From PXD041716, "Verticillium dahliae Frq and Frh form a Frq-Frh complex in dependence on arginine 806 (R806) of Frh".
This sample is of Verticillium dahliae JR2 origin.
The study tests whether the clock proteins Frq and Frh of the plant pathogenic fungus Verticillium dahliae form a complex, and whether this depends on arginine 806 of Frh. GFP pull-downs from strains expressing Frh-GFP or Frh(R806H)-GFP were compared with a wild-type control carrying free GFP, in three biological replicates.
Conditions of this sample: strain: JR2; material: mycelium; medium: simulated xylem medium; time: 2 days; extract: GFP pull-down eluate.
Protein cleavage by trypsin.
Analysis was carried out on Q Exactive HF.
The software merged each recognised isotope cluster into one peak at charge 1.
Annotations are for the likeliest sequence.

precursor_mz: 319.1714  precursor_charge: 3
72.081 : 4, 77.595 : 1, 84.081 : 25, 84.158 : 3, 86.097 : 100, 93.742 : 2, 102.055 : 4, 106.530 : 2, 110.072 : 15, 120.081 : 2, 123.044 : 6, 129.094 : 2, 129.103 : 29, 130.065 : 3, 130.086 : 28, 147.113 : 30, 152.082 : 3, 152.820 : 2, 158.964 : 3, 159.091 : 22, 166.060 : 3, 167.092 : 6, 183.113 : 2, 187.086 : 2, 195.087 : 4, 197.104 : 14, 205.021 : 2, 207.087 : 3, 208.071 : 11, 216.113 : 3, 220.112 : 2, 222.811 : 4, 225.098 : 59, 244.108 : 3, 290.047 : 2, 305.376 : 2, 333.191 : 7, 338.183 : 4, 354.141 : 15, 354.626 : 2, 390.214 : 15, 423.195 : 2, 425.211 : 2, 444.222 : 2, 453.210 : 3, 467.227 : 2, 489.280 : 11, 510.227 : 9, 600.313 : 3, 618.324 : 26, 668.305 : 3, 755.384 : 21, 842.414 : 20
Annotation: 147.11 -> y1 +K, 333.19 -> y2 +W, 390.21 -> y3 +G, 489.28 -> y4 +V, 618.32 -> y5 +E, 755.38 -> y6 +H, 842.41 -> y7 +S, 338.18 -> b3 +LSH, 467.23 -> b4 +E, 129.10 -> y1-H2O, 130.09 -> y1-NH3, 600.31 -> y5-H2O, 183.11 -> b2-H2O, 197.10 -> internal-SH-CO, 207.09 -> internal-SH-H2O, 216.11 -> internal-GW-CO, 225.10 -> internal-SH, 244.11 -> internal-GW, 354.14 -> internal-SHE, 423.20 -> internal-HEVG, 453.21 -> internal-SHEV, 72.08 -> imm(V), 84.08 -> imm(K-NH3), 86.10 -> imm(L/I), 102.06 -> imm(E), 110.07 -> imm(H), 159.09 -> imm(W)
Matches:
1. LSHEVGWK - 0.99
Modified residues: none
Mass error: +0.1 ppm
Matched intensity: 85%
Bond coverage: 7 of 7
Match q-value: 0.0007
Protein: 60S ribosomal protein L16 (BJF96_g6488, A0A2J8ENU3)
Precursor neutral mass: 954.492 Da